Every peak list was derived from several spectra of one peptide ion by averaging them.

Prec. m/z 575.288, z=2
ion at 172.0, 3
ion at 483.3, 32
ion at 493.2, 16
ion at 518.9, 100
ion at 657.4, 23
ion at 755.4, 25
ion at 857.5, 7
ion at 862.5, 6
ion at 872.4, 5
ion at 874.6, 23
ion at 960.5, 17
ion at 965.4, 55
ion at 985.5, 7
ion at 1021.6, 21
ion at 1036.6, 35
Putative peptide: IAGNHFDFTK
Est. probability: 90%
PTMs: none
Chemical formula: C53H76N14O15
Share of listed intensity explained: 78%
Backbone bonds with an ion: 4 of 9
Source protein: Arginine transport ATP-binding protein ArtP (artP, P0AAF6)
Fragment annotation:
483.3,y8^2
493.2,b5
518.9,y9^2
657.4,y5
755.4,b7
965.4,y8
985.5,b9-H2O
1036.6,y9

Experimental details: Sample source (organism): Escherichia coli. The peptide ions were fragmented by HCD. MS2 resolution: low (0.5 m/z tolerance).